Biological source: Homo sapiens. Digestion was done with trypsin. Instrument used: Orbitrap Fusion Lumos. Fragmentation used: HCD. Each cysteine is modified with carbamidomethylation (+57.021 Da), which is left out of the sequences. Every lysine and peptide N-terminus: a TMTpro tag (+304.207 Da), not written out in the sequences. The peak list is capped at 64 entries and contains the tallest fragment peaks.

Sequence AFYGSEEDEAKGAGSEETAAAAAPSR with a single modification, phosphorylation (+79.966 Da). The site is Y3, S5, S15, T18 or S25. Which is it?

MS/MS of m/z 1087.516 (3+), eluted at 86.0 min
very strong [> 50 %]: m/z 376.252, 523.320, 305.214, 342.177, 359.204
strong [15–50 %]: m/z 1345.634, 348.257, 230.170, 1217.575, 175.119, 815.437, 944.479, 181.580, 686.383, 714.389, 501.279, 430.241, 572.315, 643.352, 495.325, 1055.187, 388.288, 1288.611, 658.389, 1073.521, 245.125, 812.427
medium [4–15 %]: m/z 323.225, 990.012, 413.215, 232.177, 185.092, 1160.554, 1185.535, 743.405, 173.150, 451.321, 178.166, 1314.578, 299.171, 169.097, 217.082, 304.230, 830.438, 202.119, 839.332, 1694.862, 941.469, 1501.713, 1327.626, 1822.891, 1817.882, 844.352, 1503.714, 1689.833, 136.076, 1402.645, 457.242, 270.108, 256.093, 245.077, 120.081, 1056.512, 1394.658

The modification is on S5: AFYGS(ph)EEDEAKGAGSEETAAAAAPSR. b3 at 686.383 and b4 at 743.405 will fit S5 but will not fit Y3. Modification at S5 explains y13 at 1217.575, y14 at 1288.611 and y15 at 1345.634; modification at S15 does not. Localization to S5 is in line with y9 at 815.437, y13 at 1217.575 and y15 at 1345.634; localization to T18 is not.

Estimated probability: 0.99
Explained peaks: 376.25 b1, 523.32 b2, 305.21 intact tag, 342.18 y3-NH3, 359.20 y3, 1345.63 y15, 348.26 a1, 1217.58 y13, 175.12 y1, 815.44 y9, 944.48 y10, 686.38 b3, 714.39 y8, 501.28 y5, 430.24 y4, 572.32 y6, 643.35 y7, 495.33 a2, 1288.61 y14, 658.39 a3, 1073.52 y11, 245.13 y2-NH3, 812.43 b5-H3PO4, 413.22 y4-NH3, 185.09 internal PS, 1160.55 y12, 1185.54 b8-H3PO4, 743.41 b4, 1314.58 b9-H3PO4, 169.10 internal AP, 217.08 internal SE, 941.47 b6-H3PO4, 1327.63 y15-H2O, 136.08 immonium Y, 245.08 internal ED, 120.08 immonium F